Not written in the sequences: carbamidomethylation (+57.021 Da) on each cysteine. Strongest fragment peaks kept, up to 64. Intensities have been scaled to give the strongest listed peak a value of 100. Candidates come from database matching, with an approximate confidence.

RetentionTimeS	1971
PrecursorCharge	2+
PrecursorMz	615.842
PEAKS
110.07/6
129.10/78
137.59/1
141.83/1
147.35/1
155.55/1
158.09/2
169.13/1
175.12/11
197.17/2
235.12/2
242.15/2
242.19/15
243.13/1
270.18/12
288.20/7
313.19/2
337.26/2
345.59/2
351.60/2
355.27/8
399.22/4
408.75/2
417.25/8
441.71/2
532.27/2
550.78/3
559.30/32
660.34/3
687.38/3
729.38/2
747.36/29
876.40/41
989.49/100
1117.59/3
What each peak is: 175.12 y1 | 417.25 y3 | 532.27 y4 | 660.34 y5 | 747.36 y6 | 876.40 y7 | 989.49 y8 | 1117.59 y9 | 559.30 y9++ | 242.19 b2 | 355.27 b3 | 158.09 y1-NH3 | 550.78 y9-NH3++ | 337.26 b3-H2O | 243.13 int. LE
Best match: IKLESQDLER
Estimated probability: 0.90
Monoisotopic mass: 1229.6616 Da; Matched intensity: 66%; Species: Homo sapiens; Order taken from the database: L8-E9

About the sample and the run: Source species: Homo sapiens. The proteins had been digested by trypsin. Fragmentation used: HCD.